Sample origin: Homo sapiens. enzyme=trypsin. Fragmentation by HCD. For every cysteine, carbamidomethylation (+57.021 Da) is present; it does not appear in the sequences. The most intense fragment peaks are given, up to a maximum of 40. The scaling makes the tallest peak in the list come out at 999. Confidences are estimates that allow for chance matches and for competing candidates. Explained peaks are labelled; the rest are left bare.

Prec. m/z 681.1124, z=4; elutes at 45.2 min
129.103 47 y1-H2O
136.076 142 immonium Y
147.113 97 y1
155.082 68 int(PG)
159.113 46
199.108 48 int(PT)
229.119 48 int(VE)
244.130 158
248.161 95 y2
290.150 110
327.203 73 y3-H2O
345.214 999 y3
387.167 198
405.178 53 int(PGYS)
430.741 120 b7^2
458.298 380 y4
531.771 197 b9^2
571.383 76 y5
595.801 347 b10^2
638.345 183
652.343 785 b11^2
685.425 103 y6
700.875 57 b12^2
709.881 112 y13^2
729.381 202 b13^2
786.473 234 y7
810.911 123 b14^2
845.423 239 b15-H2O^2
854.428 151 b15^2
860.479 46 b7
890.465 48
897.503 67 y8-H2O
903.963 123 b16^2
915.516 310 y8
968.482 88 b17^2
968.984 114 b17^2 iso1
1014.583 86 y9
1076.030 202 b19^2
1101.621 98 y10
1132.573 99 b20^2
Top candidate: RRFTIADSDQLPGYSVETNILPTK (prob. 99%)
PTMs: none
Molecular formula: C120H193N33O39
Precursor error: +2.6 ppm
Cleavages seen: 16 of 23
Observed mass: 2720.420 Da